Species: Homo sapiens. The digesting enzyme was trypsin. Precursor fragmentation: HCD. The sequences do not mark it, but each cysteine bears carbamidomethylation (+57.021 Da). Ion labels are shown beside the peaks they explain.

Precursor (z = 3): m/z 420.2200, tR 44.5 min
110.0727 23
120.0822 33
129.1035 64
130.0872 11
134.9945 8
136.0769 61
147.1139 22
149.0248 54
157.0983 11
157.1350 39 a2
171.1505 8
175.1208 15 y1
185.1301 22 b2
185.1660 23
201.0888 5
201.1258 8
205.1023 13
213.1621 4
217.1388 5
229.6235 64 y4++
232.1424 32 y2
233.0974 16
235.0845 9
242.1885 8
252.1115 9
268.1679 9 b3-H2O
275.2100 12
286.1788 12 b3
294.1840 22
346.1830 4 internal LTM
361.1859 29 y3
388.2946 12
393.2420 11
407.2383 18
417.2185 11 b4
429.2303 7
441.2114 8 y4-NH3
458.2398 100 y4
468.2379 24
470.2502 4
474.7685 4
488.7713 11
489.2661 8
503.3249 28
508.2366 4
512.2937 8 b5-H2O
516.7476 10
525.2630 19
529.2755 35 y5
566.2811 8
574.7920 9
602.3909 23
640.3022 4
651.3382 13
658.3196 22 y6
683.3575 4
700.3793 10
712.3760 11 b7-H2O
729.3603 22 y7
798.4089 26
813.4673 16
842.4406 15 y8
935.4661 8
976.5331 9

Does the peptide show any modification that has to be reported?
No modifications to list.

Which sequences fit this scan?
  ALTMLAEAPEGR - 0.90

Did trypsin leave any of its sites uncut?
Count: 0.